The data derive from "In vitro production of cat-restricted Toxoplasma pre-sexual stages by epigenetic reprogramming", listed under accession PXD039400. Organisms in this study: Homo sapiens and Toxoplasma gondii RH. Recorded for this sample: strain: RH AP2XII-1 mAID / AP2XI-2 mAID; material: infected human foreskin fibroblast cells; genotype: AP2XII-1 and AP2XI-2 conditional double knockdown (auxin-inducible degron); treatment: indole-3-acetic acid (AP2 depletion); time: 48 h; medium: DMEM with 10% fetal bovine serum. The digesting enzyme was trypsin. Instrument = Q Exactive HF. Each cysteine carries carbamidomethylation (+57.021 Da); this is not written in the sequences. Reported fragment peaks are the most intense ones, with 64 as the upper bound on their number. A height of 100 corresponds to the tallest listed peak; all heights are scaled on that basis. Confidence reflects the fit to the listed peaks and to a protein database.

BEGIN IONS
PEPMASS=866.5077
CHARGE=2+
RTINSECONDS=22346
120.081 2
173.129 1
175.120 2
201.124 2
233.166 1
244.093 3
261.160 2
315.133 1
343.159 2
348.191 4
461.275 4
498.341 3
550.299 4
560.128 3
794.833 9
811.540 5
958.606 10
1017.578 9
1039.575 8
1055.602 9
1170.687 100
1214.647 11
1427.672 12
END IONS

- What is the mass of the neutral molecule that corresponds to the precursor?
  The neutral mass is 1731.001 Da, from (m/z − 1.00728) × 2.

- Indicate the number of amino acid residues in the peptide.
  Peptide length = 15 residues.

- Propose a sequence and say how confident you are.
  SLFLTPDFSILPLLR
Reliability: 0.99
Could also be: -

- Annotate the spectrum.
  [(120.081, "imm F"), (173.129, "a2"), (175.120, "y1"), (201.124, "b2"), (233.166, "internal LF-CO"), (261.160, "internal LF"), (348.191, "b3"), (461.275, "b4"), (498.341, "y4"), (811.540, "y7"), (958.606, "y8"), (1170.687, "y10")]